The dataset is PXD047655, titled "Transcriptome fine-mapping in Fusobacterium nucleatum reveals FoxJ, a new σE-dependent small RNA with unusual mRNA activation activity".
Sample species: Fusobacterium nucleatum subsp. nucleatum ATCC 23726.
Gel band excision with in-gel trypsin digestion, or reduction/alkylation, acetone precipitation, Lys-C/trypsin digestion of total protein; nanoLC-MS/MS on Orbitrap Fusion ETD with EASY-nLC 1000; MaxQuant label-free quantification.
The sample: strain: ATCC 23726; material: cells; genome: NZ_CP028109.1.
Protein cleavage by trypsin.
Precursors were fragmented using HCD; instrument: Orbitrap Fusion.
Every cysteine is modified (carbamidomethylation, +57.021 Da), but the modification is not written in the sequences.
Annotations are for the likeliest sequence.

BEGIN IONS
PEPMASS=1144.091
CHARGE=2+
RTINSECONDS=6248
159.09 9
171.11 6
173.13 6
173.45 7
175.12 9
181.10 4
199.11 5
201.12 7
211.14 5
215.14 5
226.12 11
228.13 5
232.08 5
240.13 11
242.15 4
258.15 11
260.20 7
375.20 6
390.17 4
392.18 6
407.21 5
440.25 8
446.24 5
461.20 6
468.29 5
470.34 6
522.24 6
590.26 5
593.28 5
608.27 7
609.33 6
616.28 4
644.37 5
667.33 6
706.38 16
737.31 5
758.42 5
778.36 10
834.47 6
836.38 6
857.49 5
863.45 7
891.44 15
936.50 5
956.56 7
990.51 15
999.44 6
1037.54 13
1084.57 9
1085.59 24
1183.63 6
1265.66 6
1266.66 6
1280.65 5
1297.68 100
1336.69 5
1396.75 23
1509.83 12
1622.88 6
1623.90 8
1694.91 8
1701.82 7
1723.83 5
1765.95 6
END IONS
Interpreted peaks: 171.11 [GL internal], 175.12 [y1], 242.15 [QL internal], 375.20 [y3], 407.21 [b3], 522.24 [b4], 593.28 [b5], 644.37 [y6], 758.42 [y7], 778.36 [b7], 857.49 [y8], 863.45 [a8], 891.44 [b8], 956.56 [y9], 990.51 [b9], 1085.59 [y10], 1280.65 [y12-NH3], 1297.68 [y12], 1396.75 [y13], 1509.83 [y14], 1694.91 [y16], 1765.95 [y17]
Top candidate: KFMDAGQLVPDEVVNGLVAER
Match confidence: firm
Other candidates: nothing close
Molecular formula: C100H163N27O32S; Calculated mass: 2286.1678 Da; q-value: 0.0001; Organism: Fusobacterium nucleatum